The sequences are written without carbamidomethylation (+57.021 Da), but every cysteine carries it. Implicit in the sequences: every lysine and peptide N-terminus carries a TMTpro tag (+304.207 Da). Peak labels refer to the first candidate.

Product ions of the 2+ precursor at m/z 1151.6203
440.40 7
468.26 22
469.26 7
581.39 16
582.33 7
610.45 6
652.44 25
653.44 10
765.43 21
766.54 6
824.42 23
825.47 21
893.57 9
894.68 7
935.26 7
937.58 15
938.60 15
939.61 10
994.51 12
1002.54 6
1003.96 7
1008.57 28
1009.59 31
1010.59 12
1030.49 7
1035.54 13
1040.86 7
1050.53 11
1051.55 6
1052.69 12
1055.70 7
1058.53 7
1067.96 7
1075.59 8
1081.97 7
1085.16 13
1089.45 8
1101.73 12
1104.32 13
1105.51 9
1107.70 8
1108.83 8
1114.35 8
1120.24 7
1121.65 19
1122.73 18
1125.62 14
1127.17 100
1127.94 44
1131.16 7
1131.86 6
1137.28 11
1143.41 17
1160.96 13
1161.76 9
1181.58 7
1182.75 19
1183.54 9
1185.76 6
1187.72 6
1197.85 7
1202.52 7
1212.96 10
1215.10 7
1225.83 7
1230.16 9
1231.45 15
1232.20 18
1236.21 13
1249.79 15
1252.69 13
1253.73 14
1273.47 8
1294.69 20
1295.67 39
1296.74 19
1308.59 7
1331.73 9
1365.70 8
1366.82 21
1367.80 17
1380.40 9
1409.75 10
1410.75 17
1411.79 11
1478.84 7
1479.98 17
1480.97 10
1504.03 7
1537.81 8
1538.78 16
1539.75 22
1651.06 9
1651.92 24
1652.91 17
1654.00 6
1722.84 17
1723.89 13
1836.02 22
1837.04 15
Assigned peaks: y7 (824.42), y8 +L (937.58), y9 +L (1050.53), y10 +M (1181.58), y11 +L (1294.69), y12 +D (1409.75), y13 +Q (1537.81), b1 +Y (468.26), b2 +L (581.39), b3 +A (652.44), b4 +L (765.43), b5 +Q (893.57), b6 +D (1008.57), b7 +L (1121.65), b8 +M (1252.69), b9 +L (1365.70), b10 +L (1478.84), a1 (440.40), b2 isotope (582.33), b3 isotope (653.44), b4 isotope (766.54), y9 isotope (1051.55)
Top hit: YLALQDLMLLSQYSPSR
Conf.: secure
Other possibilities: none
Molecular formula: C98[13C]7H169N23[15N]2O30S | Precursor error: -4.5 ppm | Share of listed intensity explained: 22% | Bond coverage: 10 of 16 | Taxon: Homo sapiens | Neutral mass: 2301.226 Da

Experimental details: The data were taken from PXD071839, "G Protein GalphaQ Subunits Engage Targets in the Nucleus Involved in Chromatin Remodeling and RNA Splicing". Source organism: Homo sapiens. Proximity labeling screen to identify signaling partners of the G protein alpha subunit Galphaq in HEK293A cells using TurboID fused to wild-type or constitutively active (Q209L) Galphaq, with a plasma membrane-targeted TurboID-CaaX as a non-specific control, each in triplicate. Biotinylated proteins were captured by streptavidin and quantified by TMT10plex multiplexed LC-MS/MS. Conditions of this sample: strain: HEK293A; material: cells; extract: streptavidin pulldown of biotinylated proteins; multiplexed conditions: Galphaq(Q209L)-TurboID, Galphaq(wild type)-TurboID, TurboID-CaaX control. Proteolytic enzyme: trypsin. Measured on Orbitrap Fusion (CID). MS2 resolution: low (0.5 m/z tolerance).